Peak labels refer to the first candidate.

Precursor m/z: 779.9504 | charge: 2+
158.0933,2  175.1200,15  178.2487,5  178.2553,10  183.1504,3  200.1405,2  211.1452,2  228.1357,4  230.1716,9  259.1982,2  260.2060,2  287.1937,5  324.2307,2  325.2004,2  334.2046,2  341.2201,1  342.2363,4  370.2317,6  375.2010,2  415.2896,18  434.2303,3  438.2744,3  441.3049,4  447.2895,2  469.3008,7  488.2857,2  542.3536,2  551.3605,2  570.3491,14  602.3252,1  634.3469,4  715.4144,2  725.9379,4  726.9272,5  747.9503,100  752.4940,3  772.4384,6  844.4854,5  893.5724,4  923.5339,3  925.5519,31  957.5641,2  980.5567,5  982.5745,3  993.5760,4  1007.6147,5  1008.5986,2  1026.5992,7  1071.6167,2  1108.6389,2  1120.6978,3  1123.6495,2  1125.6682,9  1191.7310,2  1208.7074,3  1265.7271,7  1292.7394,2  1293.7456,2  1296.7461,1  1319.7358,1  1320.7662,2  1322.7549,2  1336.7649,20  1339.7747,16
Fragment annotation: y1-NH3 158.0933 | y1 175.1200 | whole tag 230.1716 | a1 259.1982 | b1 287.1937 | int. PII 324.2307 | int. IIN 341.2201 | b2-CH4SO 370.2317 | y3 375.2010 | b2 434.2303 | int. PIIN 438.2744 | b3-CH4SO 469.3008 | y4 488.2857 | int. PIINL 551.3605 | b4-CH4SO 570.3491 | y5 602.3252 | b4 634.3469 | y6 715.4144 | p-CH4SO++ 747.9503 | b6 844.4854 | b7-CH4SO 893.5724 | y8 925.5519 | b7 957.5641 | b8-CH4SO 1007.6147 | y9-H2O 1008.5986 | y9 1026.5992 | b8 1071.6167 | y10-NH3 1108.6389 | b9-CH4SO 1120.6978 | y10 1125.6682 | b10-CH4SO 1191.7310 | y11-CH4SO 1208.7074
Suggested sequence: [TMT6plex]-GM[Oxidation]VTPIINLAER (0.99)
Molecular formula: C65[13C]4H120N17[15N]O20S
Precursor mass error: +7.1 ppm
Intensity explained: 64%
Cleavages seen: 9 of 11
Taxon: Desulfitobacterium hafniense
Stretches of unproven order: P5-I6, A10-E11

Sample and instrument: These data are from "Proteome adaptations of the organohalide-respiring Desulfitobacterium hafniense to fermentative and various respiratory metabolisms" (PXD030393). The sample under study is from Desulfitobacterium hafniense DCB-2. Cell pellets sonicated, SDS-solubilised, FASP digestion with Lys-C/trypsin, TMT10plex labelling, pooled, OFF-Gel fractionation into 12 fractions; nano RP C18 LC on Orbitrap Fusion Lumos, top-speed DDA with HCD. Recorded for this sample: strain: DCB-2; material: cells; extract: OFF-Gel peptide fraction; fraction: 08. Protease: trypsin. Which instrument and fragmentation? Orbitrap Fusion Lumos and HCD.